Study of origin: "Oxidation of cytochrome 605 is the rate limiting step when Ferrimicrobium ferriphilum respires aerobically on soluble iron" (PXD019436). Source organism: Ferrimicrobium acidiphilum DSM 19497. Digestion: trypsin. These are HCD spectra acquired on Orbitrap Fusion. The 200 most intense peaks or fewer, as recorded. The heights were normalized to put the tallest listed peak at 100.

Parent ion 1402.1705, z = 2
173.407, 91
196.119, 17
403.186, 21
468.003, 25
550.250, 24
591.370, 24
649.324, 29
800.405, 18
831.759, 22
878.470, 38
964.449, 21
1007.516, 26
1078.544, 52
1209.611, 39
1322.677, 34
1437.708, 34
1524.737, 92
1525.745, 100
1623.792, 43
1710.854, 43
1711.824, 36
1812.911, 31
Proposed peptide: FVSTDVVDETSVSN[Deamidated]LMAEASEFGVIR 90%
PTMs: deamidation on N14
Precursor mass error: -0.2 ppm
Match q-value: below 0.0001
Protein match: 3-oxoacyl-[acyl-carrier-protein] reductase FabG (fabG1, A0A0D8FXX1)
Residues: 55-80
Neutral mass: 2802.326 Da
Order taken from the database: F1-D5, V7-T10, A19-E21, F22-R26
What each peak is: {"1525.75": "y14 isotope", "1524.74": "y14", "1078.54": "y10", "1623.79": "y15", "1710.85": "y16", "1209.61": "y11", "878.47": "y8", "1322.68": "y12", "1437.71": "y13", "649.32": "b6", "1007.52": "y9", "550.25": "b5", "591.37": "y5", "403.19": "internal-VSTD"}